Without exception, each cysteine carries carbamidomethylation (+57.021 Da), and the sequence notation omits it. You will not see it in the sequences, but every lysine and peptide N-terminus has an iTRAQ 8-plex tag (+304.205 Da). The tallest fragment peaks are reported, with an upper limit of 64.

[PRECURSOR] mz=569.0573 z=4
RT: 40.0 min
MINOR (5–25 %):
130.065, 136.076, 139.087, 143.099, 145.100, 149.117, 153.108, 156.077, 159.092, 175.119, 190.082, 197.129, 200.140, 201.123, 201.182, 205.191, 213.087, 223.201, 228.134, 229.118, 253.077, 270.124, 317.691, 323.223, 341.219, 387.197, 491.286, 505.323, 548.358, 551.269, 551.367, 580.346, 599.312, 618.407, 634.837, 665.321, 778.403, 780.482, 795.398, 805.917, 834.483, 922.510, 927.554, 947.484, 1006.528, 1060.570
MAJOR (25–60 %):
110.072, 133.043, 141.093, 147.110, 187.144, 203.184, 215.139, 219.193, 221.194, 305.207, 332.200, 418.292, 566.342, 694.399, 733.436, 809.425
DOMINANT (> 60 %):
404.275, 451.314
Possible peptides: {"WVQDNIHALGGDPDK": 0.99}
Modified residues: only the fixed ones | Backbone bonds with an ion: 9 of 14 | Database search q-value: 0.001 | Measured neutral mass: 2272.200 Da | Residues the ladder does not order: V2-Q3, D4-N5, L9-D12
Fragment annotation: 451.31 (y1+ +K) | 566.34 (y2+ +D) | 332.20 (y3++ +P) | 778.40 (y12++) | 491.29 (b1+ +W) | 947.48 (b5+) | 1060.57 (b6+ +I) | 599.31 (b7++ +H) | 634.84 (b8++ +A) | 805.92 (b12++) | 228.13 (internal LGG) | 110.07 (imm(H)) | 159.09 (imm(W))

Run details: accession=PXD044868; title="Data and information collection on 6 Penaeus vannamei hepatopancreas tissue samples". Derived from Penaeus vannamei. Recorded for this sample: material: hepatopancreas; treatment: white spot syndrome virus infection; time: 12 h post infection. Proteolysis: trypsin. Source instrument: Q Exactive HF.